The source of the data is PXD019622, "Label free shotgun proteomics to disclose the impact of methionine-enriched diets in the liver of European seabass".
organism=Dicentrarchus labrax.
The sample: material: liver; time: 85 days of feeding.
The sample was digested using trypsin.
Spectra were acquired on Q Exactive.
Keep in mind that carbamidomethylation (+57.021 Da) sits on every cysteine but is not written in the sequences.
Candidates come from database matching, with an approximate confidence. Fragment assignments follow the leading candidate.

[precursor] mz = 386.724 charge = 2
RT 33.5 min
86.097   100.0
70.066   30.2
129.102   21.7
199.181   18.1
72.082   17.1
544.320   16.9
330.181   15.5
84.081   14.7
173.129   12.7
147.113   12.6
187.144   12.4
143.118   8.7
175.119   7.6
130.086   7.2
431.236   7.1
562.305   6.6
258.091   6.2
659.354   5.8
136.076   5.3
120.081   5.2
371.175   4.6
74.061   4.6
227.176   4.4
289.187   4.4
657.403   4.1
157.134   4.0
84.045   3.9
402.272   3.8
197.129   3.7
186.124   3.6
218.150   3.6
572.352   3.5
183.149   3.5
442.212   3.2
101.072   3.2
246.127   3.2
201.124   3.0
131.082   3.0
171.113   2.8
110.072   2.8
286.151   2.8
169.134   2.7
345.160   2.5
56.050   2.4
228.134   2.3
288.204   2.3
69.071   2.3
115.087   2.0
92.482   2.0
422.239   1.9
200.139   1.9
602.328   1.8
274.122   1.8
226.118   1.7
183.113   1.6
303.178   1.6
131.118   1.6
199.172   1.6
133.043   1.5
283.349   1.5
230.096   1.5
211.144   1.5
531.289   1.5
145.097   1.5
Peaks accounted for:
147.113: y1 +K
218.150: y2 +A
289.187: y3 +A
402.272: y4 +I
562.305: y5 +C
659.354: y6 +P
330.181: y6^2
211.144: b2 +LP
371.175: b3 +C
129.102: y1-H2O
130.086: y1-NH3
200.139: y2-H2O
201.124: y2-NH3
183.149: a2
230.096: internal PC-CO
246.127: internal CI-CO
258.091: internal PC
274.122: internal CI
345.160: internal CIA
442.212: internal PCIA
70.066: P immonium
84.081: K-NH3 immonium
86.097: L/I immonium
133.043: C(cam) immonium
Best candidate: LPCIAAK
Confidence: 99%
PTMs: only the fixed ones | Elemental formula: C34H61N9O9S | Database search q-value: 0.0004 | Precursor neutral mass: 771.433 Da